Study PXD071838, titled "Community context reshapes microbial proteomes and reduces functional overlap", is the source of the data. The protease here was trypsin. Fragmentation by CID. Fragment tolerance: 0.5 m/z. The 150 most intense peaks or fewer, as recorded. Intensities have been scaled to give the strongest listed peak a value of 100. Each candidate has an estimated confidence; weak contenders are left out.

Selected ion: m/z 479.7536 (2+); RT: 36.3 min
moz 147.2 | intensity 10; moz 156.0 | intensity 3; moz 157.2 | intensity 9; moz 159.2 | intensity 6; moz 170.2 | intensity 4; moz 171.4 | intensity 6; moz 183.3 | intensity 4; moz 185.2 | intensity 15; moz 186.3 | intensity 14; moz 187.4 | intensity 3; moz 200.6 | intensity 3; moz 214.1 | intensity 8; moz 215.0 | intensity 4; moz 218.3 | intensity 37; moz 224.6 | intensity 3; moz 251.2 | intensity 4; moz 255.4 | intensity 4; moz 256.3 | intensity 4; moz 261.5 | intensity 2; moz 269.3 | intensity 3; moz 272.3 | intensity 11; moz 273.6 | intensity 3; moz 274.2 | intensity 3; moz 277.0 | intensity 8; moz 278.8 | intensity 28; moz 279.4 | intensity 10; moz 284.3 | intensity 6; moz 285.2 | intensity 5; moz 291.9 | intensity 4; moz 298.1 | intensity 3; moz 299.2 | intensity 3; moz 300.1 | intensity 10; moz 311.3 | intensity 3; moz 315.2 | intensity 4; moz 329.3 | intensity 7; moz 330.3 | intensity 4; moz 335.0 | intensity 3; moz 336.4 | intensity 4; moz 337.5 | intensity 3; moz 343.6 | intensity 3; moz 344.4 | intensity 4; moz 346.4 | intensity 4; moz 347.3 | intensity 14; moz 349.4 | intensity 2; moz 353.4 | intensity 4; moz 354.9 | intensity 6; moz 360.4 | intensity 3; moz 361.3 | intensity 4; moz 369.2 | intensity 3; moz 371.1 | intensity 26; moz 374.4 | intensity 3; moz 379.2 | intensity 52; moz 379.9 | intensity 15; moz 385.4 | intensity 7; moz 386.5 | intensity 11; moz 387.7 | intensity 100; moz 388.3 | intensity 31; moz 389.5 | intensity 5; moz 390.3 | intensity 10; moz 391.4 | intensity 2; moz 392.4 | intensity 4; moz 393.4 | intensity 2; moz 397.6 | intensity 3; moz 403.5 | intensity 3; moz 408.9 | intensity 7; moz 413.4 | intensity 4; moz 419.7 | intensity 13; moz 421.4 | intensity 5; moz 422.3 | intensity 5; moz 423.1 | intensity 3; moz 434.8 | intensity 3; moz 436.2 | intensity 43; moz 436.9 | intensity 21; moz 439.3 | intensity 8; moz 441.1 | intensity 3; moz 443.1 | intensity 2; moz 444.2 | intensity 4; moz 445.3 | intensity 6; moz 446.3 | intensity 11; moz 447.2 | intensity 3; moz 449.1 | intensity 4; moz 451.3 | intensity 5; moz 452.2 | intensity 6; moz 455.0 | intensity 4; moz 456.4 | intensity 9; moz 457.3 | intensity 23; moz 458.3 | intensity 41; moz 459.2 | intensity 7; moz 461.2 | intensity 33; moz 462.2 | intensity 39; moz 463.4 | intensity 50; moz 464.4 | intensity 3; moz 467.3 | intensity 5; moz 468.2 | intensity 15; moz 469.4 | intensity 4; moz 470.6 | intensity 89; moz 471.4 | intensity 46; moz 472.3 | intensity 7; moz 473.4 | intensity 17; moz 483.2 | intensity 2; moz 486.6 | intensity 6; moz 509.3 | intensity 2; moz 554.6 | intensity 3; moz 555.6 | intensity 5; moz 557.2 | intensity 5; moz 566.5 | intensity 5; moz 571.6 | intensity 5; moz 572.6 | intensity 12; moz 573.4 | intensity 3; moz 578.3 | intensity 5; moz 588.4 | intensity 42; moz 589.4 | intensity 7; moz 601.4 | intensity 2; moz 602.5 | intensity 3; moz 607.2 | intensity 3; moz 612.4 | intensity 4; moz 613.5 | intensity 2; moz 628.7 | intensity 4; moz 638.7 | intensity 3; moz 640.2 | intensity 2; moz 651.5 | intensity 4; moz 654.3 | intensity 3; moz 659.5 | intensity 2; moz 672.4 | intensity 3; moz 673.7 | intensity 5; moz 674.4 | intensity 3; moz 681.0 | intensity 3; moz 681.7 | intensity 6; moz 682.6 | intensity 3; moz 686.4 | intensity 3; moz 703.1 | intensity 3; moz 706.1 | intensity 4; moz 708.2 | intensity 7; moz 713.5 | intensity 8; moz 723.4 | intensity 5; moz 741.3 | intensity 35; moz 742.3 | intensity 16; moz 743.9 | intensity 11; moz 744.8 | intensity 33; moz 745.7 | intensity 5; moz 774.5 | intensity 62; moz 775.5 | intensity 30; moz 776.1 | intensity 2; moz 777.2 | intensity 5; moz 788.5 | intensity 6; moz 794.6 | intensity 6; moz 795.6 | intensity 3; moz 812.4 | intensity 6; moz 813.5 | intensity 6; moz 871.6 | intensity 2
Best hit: SPWLQEAK
P(correct): 98%
Monoisotopic mass: 957.4920 Da | Error: +0.7 ppm | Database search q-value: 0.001 | Protein: Phosphoribosylformylglycinamidine synthase (SAMN02745229_03150, A0A1M6BFQ8) | Protein's organism: Butyrivibrio fibrisolvens | Measured neutral mass: 957.493 Da | Order not fixed by the main ion series: L4-Q5
Labelled peaks: 147.2 y1; 157.2 a2; 159.2 imm(W); 185.2 b2; 218.3 y2; 347.3 y3; 371.1 b3; 387.7 y6++; 436.2 y7++; 457.3 y4-H2O; 470.6 parent-H2O++; 588.4 y5; 589.4 y5 iso1; 612.4 b5; 723.4 b6-H2O; 741.3 b6; 742.3 b6 iso1; 774.5 y6; 775.5 y6 iso1; 812.4 b7